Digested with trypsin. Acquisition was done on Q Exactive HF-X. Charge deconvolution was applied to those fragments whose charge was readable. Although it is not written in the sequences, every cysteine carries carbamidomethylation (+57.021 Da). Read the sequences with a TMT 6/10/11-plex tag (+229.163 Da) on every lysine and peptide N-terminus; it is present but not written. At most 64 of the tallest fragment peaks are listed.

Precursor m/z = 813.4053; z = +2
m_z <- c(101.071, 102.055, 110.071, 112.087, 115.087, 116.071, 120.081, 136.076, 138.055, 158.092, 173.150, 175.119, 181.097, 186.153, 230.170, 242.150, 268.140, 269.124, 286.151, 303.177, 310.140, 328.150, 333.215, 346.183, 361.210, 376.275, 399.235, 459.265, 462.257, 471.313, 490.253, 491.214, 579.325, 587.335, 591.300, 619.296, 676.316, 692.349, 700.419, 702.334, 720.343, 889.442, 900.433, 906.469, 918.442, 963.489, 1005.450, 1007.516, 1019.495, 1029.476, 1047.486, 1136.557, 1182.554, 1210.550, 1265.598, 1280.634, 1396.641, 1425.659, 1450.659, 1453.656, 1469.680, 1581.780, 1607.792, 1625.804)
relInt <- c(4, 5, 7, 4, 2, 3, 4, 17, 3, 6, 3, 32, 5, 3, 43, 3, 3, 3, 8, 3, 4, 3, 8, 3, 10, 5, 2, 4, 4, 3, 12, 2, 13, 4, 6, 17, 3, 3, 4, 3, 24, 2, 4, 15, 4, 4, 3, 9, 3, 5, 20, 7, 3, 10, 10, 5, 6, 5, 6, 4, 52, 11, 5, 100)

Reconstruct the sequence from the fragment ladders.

Precursor at m/z 813.4053 and 2+, hence neutral mass 1624.796 Da.

y ladder, starting at 19.018 for water plus a proton, read from the C-terminus:
y1 175.119: +156.101 = R
y2 303.177: +128.058 = Q
y4 579.325: +276.148 = a gap, perhaps L/I + Y
y ion 906.469: +327.144 = an open gap
y ion 1007.516: +101.047 = T
y ion 1136.557: +129.041 = E
y ion 1265.598: +129.041 = E
Beyond the last y ion, up to the whole peptide (MH+): 360.21 = M with the terminal +229.16

Beginning at a proton (1.007), read the b ions from the N-terminus:
b1 361.210: +360.203 = M with the terminal +229.16
b2 490.253: +129.043 = E
b3 619.296: +129.043 = E
b4 720.343: +101.047 = T
b6 918.442: +198.099 = a gap, perhaps P + T
b7 1047.486: +129.044 = E
b8 1210.550: +163.064 = Y
MH+ less water exceeds the last b ion by 397.24, corresponding to an open gap

Joining the ladders at b 1210.550 and y 303.177: 113.08 = L/I

From these steps alone: MEET[198.099]EYLQR. Leu and Ile weigh the same, so both are written L.

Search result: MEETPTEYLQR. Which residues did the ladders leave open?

- PT: calculated 198.100, observed 198.099
The whole peptide comes to 1624.797 Da, against 1624.796 measured.

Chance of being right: 99%
Fragment assignments: imm. Q = 101.071; imm. E = 102.055; imm. R-17 = 112.087; imm. Y = 136.076; y1-17 = 158.092; y1 = 175.119; cleaved tag = 230.170; internal LQ = 242.150; y2-17 = 286.151; y2 = 303.177; internal ETP-18 = 310.140; internal ETP = 328.150; a1 = 333.215; b1 = 361.210; y3-17 = 399.235; a2 = 462.257; b2 = 490.253; internal PTEY = 491.214; y4 = 579.325; a3 = 591.300; b3 = 619.296; a4 = 692.349; b4-18 = 702.334; b4 = 720.343; y7-17 = 889.442; b6-18 = 900.433; y7 = 906.469; b6 = 918.442; y8 = 1007.516; a7 = 1019.495; b7-18 = 1029.476; b7 = 1047.486; y9 = 1136.557; a8 = 1182.554; b8 = 1210.550; y10 = 1265.598; parent = 1625.804